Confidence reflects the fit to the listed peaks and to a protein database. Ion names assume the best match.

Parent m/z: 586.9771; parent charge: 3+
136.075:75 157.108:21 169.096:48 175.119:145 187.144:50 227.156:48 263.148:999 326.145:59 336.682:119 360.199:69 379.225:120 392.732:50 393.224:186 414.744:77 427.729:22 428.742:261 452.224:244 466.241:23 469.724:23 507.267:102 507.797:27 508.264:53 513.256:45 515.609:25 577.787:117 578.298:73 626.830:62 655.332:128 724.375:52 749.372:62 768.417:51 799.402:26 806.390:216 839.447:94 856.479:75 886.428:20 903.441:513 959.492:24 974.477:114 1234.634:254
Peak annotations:
b2^2 157.108
int. AP 169.096
y1 175.119
b4^2 263.148
int. PGGN 326.145
b5^2 336.682
y3 360.199
b6^2 393.224
b7^2 428.742
y9^2 452.224
y4 507.267
b4-17 508.264
y5 578.298
b12^2 626.830
b5-17 655.332
y7 749.372
b6-17 768.417
y8 806.390
b7-17 839.447
b7 856.479
y9 903.441
y10 974.477
y12 1234.634
Interpretation: RRPDFIAPGGNAFGQR (prob. 99%)
Mods: none; Monoisotopic mass: 1757.9074 Da; Share of listed intensity explained: 83%; Bond coverage: 11 of 15; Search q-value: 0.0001

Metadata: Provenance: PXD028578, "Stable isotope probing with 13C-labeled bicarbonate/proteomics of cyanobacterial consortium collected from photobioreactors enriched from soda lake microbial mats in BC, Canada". Sample conditions: organism: cyanobacterial consortium (Candidatus Phormidium alkaliphilum with heterotrophic bacteria); material: cell pellet; treatment: 13C-bicarbonate (2% 13C); setting: stirred photobioreactor, 16:8 h light:dark. The proteins had been digested by trypsin. Fragmentation by HCD; spectra measured on Q Exactive.